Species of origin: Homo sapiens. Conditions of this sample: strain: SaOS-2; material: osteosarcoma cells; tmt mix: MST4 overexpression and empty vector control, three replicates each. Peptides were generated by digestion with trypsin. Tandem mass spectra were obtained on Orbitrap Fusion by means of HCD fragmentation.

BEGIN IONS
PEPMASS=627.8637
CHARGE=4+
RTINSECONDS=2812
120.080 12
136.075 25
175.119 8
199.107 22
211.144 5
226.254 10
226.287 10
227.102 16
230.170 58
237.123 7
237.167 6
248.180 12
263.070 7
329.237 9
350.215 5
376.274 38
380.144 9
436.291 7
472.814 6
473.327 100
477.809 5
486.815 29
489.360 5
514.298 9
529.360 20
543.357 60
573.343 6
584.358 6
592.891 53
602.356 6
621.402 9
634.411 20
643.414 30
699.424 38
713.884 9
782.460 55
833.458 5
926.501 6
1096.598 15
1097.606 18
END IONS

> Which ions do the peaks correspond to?
376.27 y(1)
473.33 y(2)
237.17 y(2)++
699.42 y(4)
350.22 y(4)++
436.29 b(4)++
486.82 b(5)++
543.36 b(6)++
592.89 b(7)++
643.41 b(8)++
782.46 b(10)++
584.36 y(3)-H2O
477.81 b(5)-H2O++
634.41 b(8)-H2O++
199.11 int PE-CO
227.10 int PE
263.07 int DM[Oxidation]
380.14 int TYD
136.08 immonium Y
230.17 tag ion

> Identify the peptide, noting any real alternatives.
[TMT6plex]-K[TMT6plex]GINTLVTYDM[Oxidation]VPEPK[TMT6plex] 99%

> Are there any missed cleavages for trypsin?
Cleavage was missed after K1, for a total of 1.

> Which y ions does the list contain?
y1, y2 and y4.

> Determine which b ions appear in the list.
b4, b5, b6, b7, b8 and b10.

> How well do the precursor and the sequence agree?
Calculation gives m/z 627.8642, hence an error of -0.8 ppm.